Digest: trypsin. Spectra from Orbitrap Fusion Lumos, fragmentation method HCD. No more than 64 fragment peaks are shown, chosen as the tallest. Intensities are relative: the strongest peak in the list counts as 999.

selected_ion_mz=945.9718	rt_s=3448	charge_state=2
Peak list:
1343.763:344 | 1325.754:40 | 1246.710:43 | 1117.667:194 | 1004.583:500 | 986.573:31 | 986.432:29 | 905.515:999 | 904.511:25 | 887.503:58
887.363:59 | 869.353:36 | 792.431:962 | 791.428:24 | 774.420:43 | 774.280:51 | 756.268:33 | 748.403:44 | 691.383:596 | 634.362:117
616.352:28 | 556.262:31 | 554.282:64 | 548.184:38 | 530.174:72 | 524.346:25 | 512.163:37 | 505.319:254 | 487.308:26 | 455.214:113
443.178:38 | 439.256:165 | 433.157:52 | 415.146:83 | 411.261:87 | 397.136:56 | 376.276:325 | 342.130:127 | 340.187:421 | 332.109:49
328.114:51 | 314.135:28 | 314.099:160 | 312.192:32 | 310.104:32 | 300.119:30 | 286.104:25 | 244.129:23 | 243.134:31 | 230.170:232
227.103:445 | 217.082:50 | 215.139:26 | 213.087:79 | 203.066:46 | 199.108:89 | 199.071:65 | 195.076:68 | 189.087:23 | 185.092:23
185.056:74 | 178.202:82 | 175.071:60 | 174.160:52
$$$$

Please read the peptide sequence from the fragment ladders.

Neutral mass 1889.929 Da (precursor m/z 945.9718, 2+).

From a start of water plus a proton (19.018), the y ions read from the C-terminal end:
y1 376.276: +357.258 = K(+229.16)
y2 505.319: +129.043 = E
y3 634.362: +129.043 = E
y4 691.383: +57.021 = G
y5 792.431: +101.048 = T
y6 905.515: +113.084 = L/I
y7 1004.583: +99.068 = V
y8 1117.667: +113.084 = L/I
y9 1246.710: +129.043 = E
y10 1343.763: +97.053 = P
The whole peptide (MH+) lies 547.17 above the last y ion, matching residues not identified by this step

b ions read from the N-terminal end; the starting point is a proton (1.007):
b2 203.066: +202.059 = perhaps A + M, or D + S (order unknown)
b3 332.109: +129.043 = E
b4 433.157: +101.048 = T
b5 548.184: +115.027 = D
b7 774.280: +226.096 = perhaps E + P (order unknown)
b8 887.363: +113.083 = L/I
b9 986.432: +99.069 = V

Reading, N- to C-terminus: [gap 202.059]ETDPELVLTGEEK[+229.1629] (unresolved stretches are given as masses). Mass does not tell L from I, so L stands for either.

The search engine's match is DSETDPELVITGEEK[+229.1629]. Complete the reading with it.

- DS: calculated 202.059, observed 202.059
Total: 1889.931 Da calculated, 1889.929 Da from the precursor.

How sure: 0.99
Fragment ions: 376.276 (y1); 505.319 (y2); 634.362 (y3); 691.383 (y4); 792.431 (y5); 905.515 (y6); 1004.583 (y7); 1117.667 (y8); 1246.710 (y9); 1343.763 (y10); 203.066 (b2); 332.109 (b3); 433.157 (b4); 548.184 (b5); 774.280 (b7); 887.363 (b8); 986.432 (b9); 487.308 (y2-H2O); 616.352 (y3-H2O); 774.420 (y5-H2O); 887.503 (y6-H2O); 986.573 (y7-H2O); 1325.754 (y10-H2O); 185.056 (b2-H2O); 314.099 (b3-H2O); 415.146 (b4-H2O); 530.174 (b5-H2O); 756.268 (b7-H2O); 869.353 (b8-H2O); 175.071 (a2); 185.092 (int(DP-CO)); 189.087 (int(SE-CO)); 199.071 (int(SE-H2O)); 199.108 (int(PE-CO)); 213.087 (int(DP)); 215.139 (int(IT)); 217.082 (int(SE)); 227.103 (int(PE)); 243.134 (int(EL)); 314.135 (int(TDP)); 340.187 (int(PEL)); 342.130 (int(DPE)); 439.256 (int(PELV)); 443.178 (int(ETDP)); 455.214 (int(DPEL)); 230.170 (intact tag)